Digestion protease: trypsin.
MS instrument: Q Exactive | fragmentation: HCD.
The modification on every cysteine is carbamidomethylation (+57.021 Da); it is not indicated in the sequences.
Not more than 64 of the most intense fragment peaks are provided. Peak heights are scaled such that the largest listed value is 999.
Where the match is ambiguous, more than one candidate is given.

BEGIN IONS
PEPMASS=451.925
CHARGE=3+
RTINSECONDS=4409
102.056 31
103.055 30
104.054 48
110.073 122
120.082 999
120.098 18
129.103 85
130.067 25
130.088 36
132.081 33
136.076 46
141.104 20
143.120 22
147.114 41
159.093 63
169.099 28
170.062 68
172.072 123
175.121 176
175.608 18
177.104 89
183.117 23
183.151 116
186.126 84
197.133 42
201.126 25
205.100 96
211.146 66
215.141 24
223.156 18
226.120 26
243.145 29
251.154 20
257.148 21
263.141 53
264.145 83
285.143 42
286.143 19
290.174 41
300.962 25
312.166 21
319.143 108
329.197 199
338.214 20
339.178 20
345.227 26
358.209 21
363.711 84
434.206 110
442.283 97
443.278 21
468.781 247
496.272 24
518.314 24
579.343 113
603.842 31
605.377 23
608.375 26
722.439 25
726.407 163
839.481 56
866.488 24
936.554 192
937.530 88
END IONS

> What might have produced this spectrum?
1. FGNVPIFHIPGR (firm, 99%)

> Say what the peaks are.
175.121 (y1); 329.197 (y3); 442.283 (y4); 579.343 (y5); 290.174 (y5^2); 726.407 (y6); 363.711 (y6^2); 936.554 (y8); 468.781 (y8^2); 518.314 (y9^2); 603.842 (y11^2); 205.100 (b2); 319.143 (b3); 312.166 (y3-17); 177.104 (a2); 172.072 (int(GN)); 183.151 (int(PI-28)); 197.133 (int(VP)); 211.146 (int(PI)); 223.156 (int(HI-28)); 251.154 (int(HI)); 110.073 (imm H); 120.082 (imm F)

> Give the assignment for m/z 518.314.
What appears at m/z 518.314 is y9^2, namely the last 9 residues (VPIFHIPGR), charge 2+.

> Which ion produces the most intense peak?
The peak at m/z 120.082 comes from imm F, that is, the immonium ion of phenylalanine.